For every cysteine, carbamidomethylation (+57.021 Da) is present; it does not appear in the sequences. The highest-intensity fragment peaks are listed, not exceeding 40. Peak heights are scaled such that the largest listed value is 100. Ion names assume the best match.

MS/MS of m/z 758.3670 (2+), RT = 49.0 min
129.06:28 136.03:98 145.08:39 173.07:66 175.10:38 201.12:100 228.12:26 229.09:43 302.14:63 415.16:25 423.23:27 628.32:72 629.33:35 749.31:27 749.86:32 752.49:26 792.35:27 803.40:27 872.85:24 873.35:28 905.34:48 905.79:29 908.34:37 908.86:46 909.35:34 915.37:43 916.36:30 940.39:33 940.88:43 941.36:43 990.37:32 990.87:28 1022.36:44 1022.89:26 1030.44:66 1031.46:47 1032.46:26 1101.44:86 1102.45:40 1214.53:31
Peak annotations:
mz,ion
136.03,imm(Y)
1101.44,y9
1030.44,y8
173.07,b2
302.14,b3
1031.46,y8 iso1
915.37,y7
1102.45,y9 iso1
145.08,a2
1214.53,y10
916.36,y7 iso1
129.06,y1-H2O
749.31,prec-H2O^2
423.23,y3
752.49,y6
415.16,b4
Rank 1: TAELADYDDVLYK (near certain)
Modified residues: none
Chemical formula: C68H102N14O25
Theoretical neutral mass: 1514.7141 Da
Share of listed intensity explained: 45%
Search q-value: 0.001

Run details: Protease for the digest: trypsin. Instrument used: Orbitrap Fusion. Fragments were measured at unit resolution, so match them within 0.5 m/z.